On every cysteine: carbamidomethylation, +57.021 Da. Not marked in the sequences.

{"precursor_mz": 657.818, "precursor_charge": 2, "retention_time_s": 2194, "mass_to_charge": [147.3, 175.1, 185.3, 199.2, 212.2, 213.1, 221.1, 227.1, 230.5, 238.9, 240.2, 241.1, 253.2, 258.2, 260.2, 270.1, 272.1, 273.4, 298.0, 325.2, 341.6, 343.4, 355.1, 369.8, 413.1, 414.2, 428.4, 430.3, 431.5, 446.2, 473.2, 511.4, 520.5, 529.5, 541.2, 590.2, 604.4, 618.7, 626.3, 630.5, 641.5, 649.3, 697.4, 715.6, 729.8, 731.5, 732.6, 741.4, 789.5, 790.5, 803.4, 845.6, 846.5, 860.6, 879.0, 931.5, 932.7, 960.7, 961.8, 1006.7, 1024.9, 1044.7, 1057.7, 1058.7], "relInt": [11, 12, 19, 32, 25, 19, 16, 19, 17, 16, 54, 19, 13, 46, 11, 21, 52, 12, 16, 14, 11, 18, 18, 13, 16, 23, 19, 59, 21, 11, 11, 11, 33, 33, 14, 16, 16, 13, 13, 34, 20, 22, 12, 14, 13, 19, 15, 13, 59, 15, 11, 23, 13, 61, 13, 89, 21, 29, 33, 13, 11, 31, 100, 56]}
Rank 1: QEPDGGTSLPTGR - 99%
Elemental formula: C53H87N17O22 | Share of listed intensity explained: 32% | Backbone bonds with an ion: 7 of 12 | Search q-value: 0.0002 | Protein: PASTA domain-containing protein (DR_0350, Q9RXG3) | Protein's organism: Deinococcus radiodurans | Measured neutral mass: 1313.621 Da
Peak assignments:
m/z 175.1: y1+
m/z 240.2: b2-H2O+
m/z 258.2: b2+
m/z 430.3: y4+
m/z 431.5: y4+ isotope
m/z 529.5: y11++
m/z 630.5: y6+
m/z 731.5: y7+
m/z 845.6: y9+
m/z 846.5: y9+ isotope
m/z 960.7: y10+
m/z 1057.7: y11+
m/z 1058.7: y11+ isotope

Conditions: Sampled organism(s): Deinococcus radiodurans R1 = ATCC 13939 = DSM 20539. Experimental condition: strain: R1 (ATCC 13939); material: whole-cell lysate; genotype: wild type; treatment: 8-oxoG-modified RNA bait; medium: TGY; time: harvested at OD600 0.8; extract: RNA affinity pull-down eluate. enzyme=trypsin. Fragmentation mode: HCD. Low-resolution MS/MS; allow 0.5 m/z on fragment masses.